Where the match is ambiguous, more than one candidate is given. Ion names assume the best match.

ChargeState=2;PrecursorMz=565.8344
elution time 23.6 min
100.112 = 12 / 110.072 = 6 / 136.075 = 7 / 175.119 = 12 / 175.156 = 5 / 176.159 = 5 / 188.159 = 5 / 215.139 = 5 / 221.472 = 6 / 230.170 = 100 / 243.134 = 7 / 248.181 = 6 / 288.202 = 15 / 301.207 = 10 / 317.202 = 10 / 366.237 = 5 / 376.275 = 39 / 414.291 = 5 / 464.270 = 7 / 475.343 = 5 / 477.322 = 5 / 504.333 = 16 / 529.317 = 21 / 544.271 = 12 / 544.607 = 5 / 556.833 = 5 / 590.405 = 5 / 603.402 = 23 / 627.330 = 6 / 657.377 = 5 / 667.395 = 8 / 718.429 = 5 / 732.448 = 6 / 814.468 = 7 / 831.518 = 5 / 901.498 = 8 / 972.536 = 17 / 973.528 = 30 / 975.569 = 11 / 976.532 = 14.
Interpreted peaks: 230.17 [whole tag], 376.28 [y1], 504.33 [y2], 556.83 [precursor-18(2+)], 603.40 [y3], 627.33 [b6], 732.45 [y4]
Leading candidate: GVLEEVQK[TMT6plex]
Confidence: 99%
Monoisotopic mass: 1129.6546 Da | Cleavages seen: 4 of 7 | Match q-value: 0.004 | Protein match: P-II family nitrogen regulator (DQK91_05085, A0A6P1ZKB1) | Observed mass: 1129.654 Da | Residues whose order the peaks leave open: G1-E4

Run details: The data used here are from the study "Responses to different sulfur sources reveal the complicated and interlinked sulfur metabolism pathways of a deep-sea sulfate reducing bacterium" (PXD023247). This one is from Oceanidesulfovibrio marinus. The sample: run type: fraction series; strain: CS1; material: cells. Proteolysis was carried out with trypsin. Spectra were acquired by HCD fragmentation; the instrument was Q Exactive Plus.